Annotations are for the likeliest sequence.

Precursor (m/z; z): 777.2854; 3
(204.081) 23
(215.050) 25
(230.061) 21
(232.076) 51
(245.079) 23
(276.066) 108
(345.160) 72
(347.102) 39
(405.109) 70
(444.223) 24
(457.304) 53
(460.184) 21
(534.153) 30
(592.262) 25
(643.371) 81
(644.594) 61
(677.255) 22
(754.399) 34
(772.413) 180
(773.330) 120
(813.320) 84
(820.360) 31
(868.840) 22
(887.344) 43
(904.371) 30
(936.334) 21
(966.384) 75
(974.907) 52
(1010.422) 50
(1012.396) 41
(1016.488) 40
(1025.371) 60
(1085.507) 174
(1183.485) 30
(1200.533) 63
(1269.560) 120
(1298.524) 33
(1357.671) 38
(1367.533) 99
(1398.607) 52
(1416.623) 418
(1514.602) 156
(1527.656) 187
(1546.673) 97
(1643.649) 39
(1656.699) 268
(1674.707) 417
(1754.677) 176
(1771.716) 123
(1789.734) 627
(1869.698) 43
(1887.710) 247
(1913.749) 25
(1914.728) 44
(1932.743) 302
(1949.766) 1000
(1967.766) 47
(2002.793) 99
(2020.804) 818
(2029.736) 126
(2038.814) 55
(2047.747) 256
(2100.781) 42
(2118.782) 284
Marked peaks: 457.304 -> y4, 643.371 -> y6, 772.413 -> y7, 444.223 -> y8^2+, 1016.488 -> y9, 1183.485 -> y10, 1298.524 -> y11, 345.160 -> b3, 460.184 -> b4, 754.399 -> y7-H2O, 1085.507 -> y10-H3PO4, 1200.533 -> y11-H3PO4, 1367.533 -> y12-H3PO4, 1514.602 -> y13-H3PO4, 1643.649 -> y14-H3PO4, 1887.710 -> y16-H3PO4, 2047.747 -> y17-H3PO4, 2118.782 -> y18-H3PO4, 347.102 -> int AC(+57.02)D, 405.109 -> int C(+57.02)DE, 534.153 -> int C(+57.02)DEE
Matches:
#1 IAC(+57.02)DEEFS(+79.97)DS(+79.97)EDEGEGGR(+6.02)R(+6.02) | 99%
PTMs: carbamidomethylation on C3, phosphorylation on S8, phosphorylation on S10, a heavy SILAC label on R18 and a heavy SILAC label on R19
Chemical formula: C72[13C]12H130N26O45P2S
Monoisotopic mass: 2328.8282 Da
Error: +2.7 ppm
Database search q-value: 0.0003
Order not fixed by the main ion series: I1-C3, E5-S8, G14-E15, G16-R19

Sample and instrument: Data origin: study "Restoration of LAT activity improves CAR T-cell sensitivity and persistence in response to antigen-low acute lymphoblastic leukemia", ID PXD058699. The specimen is from Homo sapiens. The study asks why CD22BBz CAR T-cells respond poorly to antigen-low leukemia, using SILAC phosphoproteomics. CD22BBz CAR Jurkat cells were co-incubated for 15 minutes with NALM6 cells expressing wild-type or low CD22. Heavy and light CAR-Jurkat cells were mixed per replicate, with label-flip in two of four replicates. The peptides come from proteins digested with trypsin. For these measurements the instrument was Q Exactive HF-X. Fragment m/z values are singly charged equivalents where a charge could be assigned, and as recorded otherwise.